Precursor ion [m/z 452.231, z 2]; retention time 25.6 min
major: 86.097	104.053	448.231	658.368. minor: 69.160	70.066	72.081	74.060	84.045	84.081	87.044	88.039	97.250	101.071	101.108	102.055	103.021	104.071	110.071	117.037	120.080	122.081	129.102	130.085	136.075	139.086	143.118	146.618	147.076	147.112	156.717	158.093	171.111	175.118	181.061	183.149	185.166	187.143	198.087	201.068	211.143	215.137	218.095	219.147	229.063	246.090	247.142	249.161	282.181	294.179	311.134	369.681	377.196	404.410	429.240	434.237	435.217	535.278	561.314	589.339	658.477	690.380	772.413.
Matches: {"MNPIAMAR": "99%"}
PTMs: none | Calculated mass: 902.4466 Da | Explained intensity: 62% | Order not shown by the fragments: M6-A7
Ion assignments:
* 175.118 = y1
* 377.196 = y3
* 448.231 = y4
* 561.314 = y5
* 658.368 = y6
* 772.413 = y7
* 246.090 = b2
* 158.093 = y1-NH3
* 229.063 = b2-NH3
* 218.095 = a2
* 183.149 = PI-CO internal
* 211.143 = PI internal
* 282.181 = PIA internal
* 70.066 = imm. P
* 86.097 = imm. L/I
* 104.053 = imm. M

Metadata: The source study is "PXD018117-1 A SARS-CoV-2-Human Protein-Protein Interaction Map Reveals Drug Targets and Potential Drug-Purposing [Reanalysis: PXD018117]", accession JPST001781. The proteins underwent trypsin digestion. For these measurements the instrument was Q Exactive Plus.